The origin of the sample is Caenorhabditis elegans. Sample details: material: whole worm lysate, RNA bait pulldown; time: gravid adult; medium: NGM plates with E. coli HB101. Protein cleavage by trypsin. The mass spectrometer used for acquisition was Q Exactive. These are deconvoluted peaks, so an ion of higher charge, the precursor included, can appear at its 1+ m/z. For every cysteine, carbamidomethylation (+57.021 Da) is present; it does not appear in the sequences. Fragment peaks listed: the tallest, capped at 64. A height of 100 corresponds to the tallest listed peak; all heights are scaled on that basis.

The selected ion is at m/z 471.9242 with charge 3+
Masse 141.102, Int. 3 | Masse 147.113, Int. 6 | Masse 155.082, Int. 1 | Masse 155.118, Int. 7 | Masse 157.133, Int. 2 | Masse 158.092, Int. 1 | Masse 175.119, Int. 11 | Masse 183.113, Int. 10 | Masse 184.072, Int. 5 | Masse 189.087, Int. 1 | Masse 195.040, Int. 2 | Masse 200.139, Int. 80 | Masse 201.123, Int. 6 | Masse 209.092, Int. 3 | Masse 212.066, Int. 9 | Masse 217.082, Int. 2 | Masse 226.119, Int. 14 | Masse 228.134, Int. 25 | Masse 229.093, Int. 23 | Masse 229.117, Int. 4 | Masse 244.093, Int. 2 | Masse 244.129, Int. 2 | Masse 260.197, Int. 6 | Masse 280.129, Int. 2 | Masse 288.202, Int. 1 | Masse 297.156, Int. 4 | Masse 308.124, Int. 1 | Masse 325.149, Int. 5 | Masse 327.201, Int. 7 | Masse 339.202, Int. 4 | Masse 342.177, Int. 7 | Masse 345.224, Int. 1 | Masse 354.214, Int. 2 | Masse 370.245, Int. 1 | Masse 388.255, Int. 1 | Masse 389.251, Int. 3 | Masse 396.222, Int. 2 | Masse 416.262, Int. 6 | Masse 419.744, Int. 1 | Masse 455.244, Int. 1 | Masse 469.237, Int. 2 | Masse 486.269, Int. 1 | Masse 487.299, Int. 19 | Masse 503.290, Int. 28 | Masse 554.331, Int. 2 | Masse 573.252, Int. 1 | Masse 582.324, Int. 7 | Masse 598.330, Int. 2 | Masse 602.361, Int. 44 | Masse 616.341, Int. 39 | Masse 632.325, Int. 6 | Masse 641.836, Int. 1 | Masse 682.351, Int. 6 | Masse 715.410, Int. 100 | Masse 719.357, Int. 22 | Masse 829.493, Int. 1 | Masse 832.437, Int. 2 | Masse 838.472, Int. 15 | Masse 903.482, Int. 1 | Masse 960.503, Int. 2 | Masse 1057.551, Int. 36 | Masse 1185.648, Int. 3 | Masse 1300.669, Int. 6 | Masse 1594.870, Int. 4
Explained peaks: 147.113 y1; 260.197 y2; 388.255 y3; 632.325 y5; 719.357 y6; 832.437 y7; 903.482 y8; 960.503 y9; 1057.551 y10; 1185.648 y11; 1300.669 y12; 229.117 b2; 582.324 b6; 370.245 y3-H2O; 641.836 y12-H2O++; 339.202 b3-H2O; 201.123 a2; 554.331 a6; 226.119 internal PGA; 354.214 internal KPGA
Suggested sequence: IDKPGALSEDQLK
Conf.: high, 99%
Elemental formula: C61H104N16O22
Precursor error: -0.2 ppm
Intensity explained: 21%
Cleavages seen: 11 of 12
Protein: Small COPII coat GTPase SAR1 (sar-1, Q23445)
Protein positions: 132-144
Observed mass: 1412.751 Da
Residues whose order the peaks leave open: E9-D10